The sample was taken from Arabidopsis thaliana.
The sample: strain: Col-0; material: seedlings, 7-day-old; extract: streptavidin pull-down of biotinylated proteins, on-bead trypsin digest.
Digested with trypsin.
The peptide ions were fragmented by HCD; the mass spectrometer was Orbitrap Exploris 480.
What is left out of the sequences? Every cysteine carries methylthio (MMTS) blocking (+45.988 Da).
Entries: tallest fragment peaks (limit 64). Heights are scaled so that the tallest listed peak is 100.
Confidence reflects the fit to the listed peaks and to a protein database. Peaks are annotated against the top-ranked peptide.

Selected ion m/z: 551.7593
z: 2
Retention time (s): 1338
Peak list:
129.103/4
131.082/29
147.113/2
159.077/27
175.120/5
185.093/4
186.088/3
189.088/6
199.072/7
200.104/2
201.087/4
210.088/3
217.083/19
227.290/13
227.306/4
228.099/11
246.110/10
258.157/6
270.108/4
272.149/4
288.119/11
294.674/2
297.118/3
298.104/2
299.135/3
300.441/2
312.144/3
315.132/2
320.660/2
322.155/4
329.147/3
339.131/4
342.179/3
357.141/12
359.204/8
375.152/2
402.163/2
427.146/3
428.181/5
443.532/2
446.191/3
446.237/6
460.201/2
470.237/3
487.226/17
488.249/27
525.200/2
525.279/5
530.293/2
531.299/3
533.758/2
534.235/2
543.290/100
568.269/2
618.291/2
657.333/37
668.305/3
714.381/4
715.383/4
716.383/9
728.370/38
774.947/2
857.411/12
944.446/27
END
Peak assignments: 175.120 -> y1, 359.204 -> y3, 446.237 -> y4, 543.290 -> y5, 272.149 -> y5(2+), 657.333 -> y6, 728.370 -> y7, 857.411 -> y8, 944.446 -> y9, 159.077 -> b2, 246.110 -> b3, 375.152 -> b4, 446.191 -> b5, 342.179 -> y3-NH3, 525.279 -> y5-H2O, 320.660 -> y6-NH3(2+), 228.099 -> b3-H2O, 357.141 -> b4-H2O, 428.181 -> b5-H2O, 131.082 -> a2, 185.093 -> PS internal, 186.088 -> AN internal, 189.088 -> SE-CO internal, 199.072 -> SE-H2O internal, 201.087 -> EA internal, 217.083 -> SE internal, 270.108 -> ASE-H2O internal, 288.119 -> ASE internal, 297.118 -> EAN-H2O internal, 299.135 -> NPS internal, 315.132 -> EAN internal, 402.163 -> SEAN internal
ID: SASEANPSPSR, almost certain
Modifications: none
Elemental formula: C43H71N15O19
Bond coverage: 8 of 10
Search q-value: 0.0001
Neutral mass: 1101.504 Da
Termini: one end was not made by the enzyme
Residues the ladder does not order: S1-A2, P9-S10